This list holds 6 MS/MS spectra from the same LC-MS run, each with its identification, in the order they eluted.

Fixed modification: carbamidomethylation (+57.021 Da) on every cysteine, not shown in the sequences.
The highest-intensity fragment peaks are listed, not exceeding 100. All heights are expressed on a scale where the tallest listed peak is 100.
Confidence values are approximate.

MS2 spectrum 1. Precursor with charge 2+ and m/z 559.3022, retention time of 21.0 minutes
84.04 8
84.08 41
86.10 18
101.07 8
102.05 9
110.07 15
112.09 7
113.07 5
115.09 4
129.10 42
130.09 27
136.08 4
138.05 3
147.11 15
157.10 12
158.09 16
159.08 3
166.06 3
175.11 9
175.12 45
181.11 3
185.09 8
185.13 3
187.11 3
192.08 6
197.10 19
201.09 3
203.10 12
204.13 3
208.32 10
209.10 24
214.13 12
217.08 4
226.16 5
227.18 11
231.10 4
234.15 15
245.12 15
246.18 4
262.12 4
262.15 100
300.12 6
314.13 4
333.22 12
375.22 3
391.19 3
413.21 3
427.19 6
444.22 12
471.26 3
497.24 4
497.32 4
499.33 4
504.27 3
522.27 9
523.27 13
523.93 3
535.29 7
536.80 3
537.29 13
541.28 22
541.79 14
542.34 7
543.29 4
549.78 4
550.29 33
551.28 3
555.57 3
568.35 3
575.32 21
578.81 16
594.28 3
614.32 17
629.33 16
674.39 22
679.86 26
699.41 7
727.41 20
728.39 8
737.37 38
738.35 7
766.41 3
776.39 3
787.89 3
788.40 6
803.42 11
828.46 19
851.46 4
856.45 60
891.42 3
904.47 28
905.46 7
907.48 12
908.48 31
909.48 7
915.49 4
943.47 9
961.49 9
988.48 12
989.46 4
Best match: GRTEVALESR [confident, 99%]
PTMs: none | Intensity explained: 46% | Measured neutral mass: 1116.590 Da | Order taken from the database: G1-R2
Matched peaks:
175.12 → y1
262.15 → y2
391.19 → y3
504.27 → y4
575.32 → y5
674.39 → y6
803.42 → y7
904.47 → y8
214.13 → b2
444.22 → b4
543.29 → b5
614.32 → b6
727.41 → b7
856.45 → b8
943.47 → b9
158.09 → y1-17
245.12 → y2-17
522.27 → y9-17(2+)
197.10 → b2-17
427.19 → b4-17
828.46 → a8
915.49 → a9
550.29 → parent-18(2+)
185.13 → internal AL
203.10 → internal TE-28
217.08 → internal ES
231.10 → internal TE
84.04 → imm(E-18)
86.10 → imm(L/I)
102.05 → imm(E)
112.09 → imm(R-17)

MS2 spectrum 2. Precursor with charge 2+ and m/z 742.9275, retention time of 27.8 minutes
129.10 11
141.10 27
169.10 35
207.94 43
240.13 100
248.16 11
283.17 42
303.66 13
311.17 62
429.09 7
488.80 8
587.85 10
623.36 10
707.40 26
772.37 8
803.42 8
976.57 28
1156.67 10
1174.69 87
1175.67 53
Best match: APAAPTPLKDKFTK [fairly confident, 90%]
PTMs: none | Intensity explained: 78% | Measured neutral mass: 1483.840 Da | Order taken from the database: P5-T6, P7-F12, T13-K14
Matched peaks:
248.16 → y2
976.57 → y8
488.80 → y8(2+)
1174.69 → y10
587.85 → y10(2+)
623.36 → y11(2+)
707.40 → y13(2+)
169.10 → b2
240.13 → b3
311.17 → b4
129.10 → y1-18
1156.67 → y10-18
141.10 → a2
283.17 → a4

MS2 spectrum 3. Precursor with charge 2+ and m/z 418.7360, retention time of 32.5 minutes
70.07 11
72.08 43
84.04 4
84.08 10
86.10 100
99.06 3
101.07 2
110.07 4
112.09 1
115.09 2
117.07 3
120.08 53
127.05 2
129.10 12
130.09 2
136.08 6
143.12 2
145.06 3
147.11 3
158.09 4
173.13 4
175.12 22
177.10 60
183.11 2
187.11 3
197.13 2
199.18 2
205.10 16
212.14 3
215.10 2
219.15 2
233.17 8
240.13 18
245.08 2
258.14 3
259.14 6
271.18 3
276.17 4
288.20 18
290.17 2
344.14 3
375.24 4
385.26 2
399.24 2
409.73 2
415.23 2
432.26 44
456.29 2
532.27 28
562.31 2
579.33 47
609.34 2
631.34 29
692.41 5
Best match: GSLFGVTR [confident, 99%]
PTMs: none | Intensity explained: 71% | Measured neutral mass: 835.457 Da | Order taken from the database: G1-S2
Matched peaks:
175.12 → y1
276.17 → y2
375.24 → y3
432.26 → y4
579.33 → y5
290.17 → y5(2+)
692.41 → y6
145.06 → b2
258.14 → b3
158.09 → y1-17
259.14 → y2-17
415.23 → y4-17
127.05 → b2-18
240.13 → b3-18
117.07 → a2
409.73 → parent-18(2+)
177.10 → internal FG-28
205.10 → internal FG
72.08 → imm(V)
86.10 → imm(L/I)
112.09 → imm(R-17)
120.08 → imm(F)

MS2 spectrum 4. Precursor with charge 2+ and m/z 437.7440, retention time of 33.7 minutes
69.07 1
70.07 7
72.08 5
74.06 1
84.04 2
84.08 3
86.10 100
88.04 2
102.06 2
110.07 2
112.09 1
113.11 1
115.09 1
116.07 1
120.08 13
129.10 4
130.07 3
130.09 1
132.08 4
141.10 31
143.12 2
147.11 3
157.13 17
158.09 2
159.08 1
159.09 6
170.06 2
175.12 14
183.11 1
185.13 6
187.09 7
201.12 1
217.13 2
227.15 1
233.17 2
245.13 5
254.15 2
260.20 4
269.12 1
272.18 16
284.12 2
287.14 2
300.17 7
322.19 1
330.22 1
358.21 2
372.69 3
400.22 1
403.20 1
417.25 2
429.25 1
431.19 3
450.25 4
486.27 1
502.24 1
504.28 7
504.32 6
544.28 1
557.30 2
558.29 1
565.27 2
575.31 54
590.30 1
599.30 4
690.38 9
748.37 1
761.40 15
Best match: LWASLER [confident, 99%]
PTMs: none | Intensity explained: 58% | Measured neutral mass: 873.473 Da | Order taken from the database: L5-E6
Matched peaks:
175.12 → y1
417.25 → y3
504.28 → y4
575.31 → y5
761.40 → y6
300.17 → b2
158.09 → y1-17
287.14 → y2-17
400.22 → y3-17
486.27 → y4-18
557.30 → y5-18
558.29 → y5-17
372.69 → y6-17(2+)
272.18 → a2
159.08 → internal AS
183.11 → internal SL-18
201.12 → internal SL
84.04 → imm(E-18)
86.10 → imm(L/I)
102.06 → imm(E)
112.09 → imm(R-17)
159.09 → imm(W)

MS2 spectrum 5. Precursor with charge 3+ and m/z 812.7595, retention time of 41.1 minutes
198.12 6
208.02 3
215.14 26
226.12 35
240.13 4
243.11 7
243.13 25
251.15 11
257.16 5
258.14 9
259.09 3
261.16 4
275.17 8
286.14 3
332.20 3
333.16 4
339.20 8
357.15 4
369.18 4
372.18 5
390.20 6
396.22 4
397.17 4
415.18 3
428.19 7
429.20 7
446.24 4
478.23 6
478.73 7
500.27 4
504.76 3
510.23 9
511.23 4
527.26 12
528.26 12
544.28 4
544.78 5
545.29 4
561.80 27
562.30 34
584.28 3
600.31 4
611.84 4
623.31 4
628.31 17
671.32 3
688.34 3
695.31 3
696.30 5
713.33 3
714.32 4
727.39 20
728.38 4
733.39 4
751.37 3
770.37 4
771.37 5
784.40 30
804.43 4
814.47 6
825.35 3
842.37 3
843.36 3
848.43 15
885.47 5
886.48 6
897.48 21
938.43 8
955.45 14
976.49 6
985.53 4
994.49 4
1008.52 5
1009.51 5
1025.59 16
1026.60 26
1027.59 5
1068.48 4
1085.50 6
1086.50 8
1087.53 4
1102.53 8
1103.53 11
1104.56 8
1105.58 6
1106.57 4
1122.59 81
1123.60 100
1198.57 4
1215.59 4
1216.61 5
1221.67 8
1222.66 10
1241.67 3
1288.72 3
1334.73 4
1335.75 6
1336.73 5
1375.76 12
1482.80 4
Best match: IEQGVNENAFLVPQIGVTHDQK [confident, 99%]
PTMs: none | Intensity explained: 55% | Measured neutral mass: 2435.257 Da | Order taken from the database: I1-E2, Q3-E7, N8-A9, P13-Q14, G16-V17, Q21-K22
Matched peaks:
275.17 → y2
390.20 → y3
527.26 → y4
628.31 → y5
784.40 → y7
897.48 → y8
1122.59 → y10
561.80 → y10(2+)
1221.67 → y11
243.13 → b2
770.37 → b7
955.45 → b9
1102.53 → b10
257.16 → y2-18
258.14 → y2-17
510.23 → y4-17
1008.52 → y9-17
504.76 → y9-17(2+)
623.31 → b6-18
938.43 → b9-17
1085.50 → b10-17
1198.57 → b11-17
215.14 → a2
332.20 → internal AFL
333.16 → internal NAF
339.20 → internal PQI
396.22 → internal PQIG
446.24 → internal NAFL
562.30 → y10(2+) iso1
1086.50 → b10-17 iso1
1103.53 → b10 iso1
1123.60 → y10 iso1

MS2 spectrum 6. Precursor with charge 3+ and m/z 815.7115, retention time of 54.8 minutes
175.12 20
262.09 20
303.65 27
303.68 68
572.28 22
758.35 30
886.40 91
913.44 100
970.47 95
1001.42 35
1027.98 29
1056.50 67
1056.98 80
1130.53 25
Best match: DAFGDNPVLRDMLDAGGEYAYR [fairly confident, 90%]
PTMs: none | Intensity explained: 69% | Measured neutral mass: 2444.113 Da | Order taken from the database: D1-F3, P7-L13, A15-G16, G17-E18, Y19-Y21
Matched peaks:
175.12 → y1
572.28 → y4
758.35 → y6
886.40 → y8
1001.42 → y9
913.44 → y16(2+)
970.47 → y17(2+)
1027.98 → y18(2+)
1056.50 → y19(2+)

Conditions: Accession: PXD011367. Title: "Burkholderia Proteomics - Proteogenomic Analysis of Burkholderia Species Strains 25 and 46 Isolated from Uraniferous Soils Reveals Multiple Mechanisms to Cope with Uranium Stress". Organism(s): Burkholderia sp. H5.7(2011). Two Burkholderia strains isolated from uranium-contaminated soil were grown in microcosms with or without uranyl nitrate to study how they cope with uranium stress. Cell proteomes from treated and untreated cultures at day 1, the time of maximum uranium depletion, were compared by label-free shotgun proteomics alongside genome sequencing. The sample: strain: SRS-46; genome: SAMN08567954; material: cells; treatment: untreated (no uranium); dose: 0 µM uranium; time: 1 day; medium: 4 M medium with 0.04% yeast extract. The peptides come from proteins digested with trypsin. Run on Q Exactive.